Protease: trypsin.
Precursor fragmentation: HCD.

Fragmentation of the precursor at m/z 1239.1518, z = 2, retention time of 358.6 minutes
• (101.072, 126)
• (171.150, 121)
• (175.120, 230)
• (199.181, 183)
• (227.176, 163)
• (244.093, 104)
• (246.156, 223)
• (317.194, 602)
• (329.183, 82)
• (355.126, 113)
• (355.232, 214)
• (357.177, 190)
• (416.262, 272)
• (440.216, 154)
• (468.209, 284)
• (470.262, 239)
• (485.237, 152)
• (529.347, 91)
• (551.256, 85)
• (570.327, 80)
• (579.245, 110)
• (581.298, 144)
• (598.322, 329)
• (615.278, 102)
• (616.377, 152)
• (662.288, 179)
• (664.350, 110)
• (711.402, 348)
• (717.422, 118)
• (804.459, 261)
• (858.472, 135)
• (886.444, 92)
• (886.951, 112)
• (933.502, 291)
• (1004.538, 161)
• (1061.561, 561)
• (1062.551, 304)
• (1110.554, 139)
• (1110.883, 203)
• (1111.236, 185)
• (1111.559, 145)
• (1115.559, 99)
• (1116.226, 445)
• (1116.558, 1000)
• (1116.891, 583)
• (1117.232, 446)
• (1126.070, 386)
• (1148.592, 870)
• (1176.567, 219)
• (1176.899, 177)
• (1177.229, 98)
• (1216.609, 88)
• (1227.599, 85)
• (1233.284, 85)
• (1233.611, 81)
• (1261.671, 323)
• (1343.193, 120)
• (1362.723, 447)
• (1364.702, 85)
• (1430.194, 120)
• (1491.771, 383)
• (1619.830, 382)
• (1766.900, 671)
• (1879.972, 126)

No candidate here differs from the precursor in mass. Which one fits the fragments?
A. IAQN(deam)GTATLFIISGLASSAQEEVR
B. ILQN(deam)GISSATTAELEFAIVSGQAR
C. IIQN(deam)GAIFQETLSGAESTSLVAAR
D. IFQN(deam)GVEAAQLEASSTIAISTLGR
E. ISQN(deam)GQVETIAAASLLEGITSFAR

C; IIQN(deam)GAIFQETLSGAESTSLVAAR. For the b and y ions, the match counts are 3 for A, 8 for B, 26 for C, 2 for D and 4 for E.

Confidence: 99%
Marked peaks:
m/z 101.072: imm(Q)
m/z 175.120: y1
m/z 199.181: a2
m/z 227.176: b2
m/z 244.093: int(QN(deam))
m/z 246.156: y2
m/z 317.194: y3
m/z 329.183: int(LSGA)
m/z 355.232: b3
m/z 357.177: int(IQN(deam))
m/z 416.262: y4
m/z 470.262: b4
m/z 529.347: y5
m/z 570.327: a6
m/z 581.298: b6-NH3
m/z 598.322: b6
m/z 616.377: y6
m/z 711.402: b7
m/z 717.422: y7
m/z 804.459: y8
m/z 858.472: b8
m/z 933.502: y9
m/z 1004.538: y10
m/z 1061.561: y11
m/z 1126.070: y22++
m/z 1148.592: y12
m/z 1216.609: b11
m/z 1261.671: y13
m/z 1362.723: y14
m/z 1491.771: y15
m/z 1619.830: y16
m/z 1766.900: y17
m/z 1879.972: y18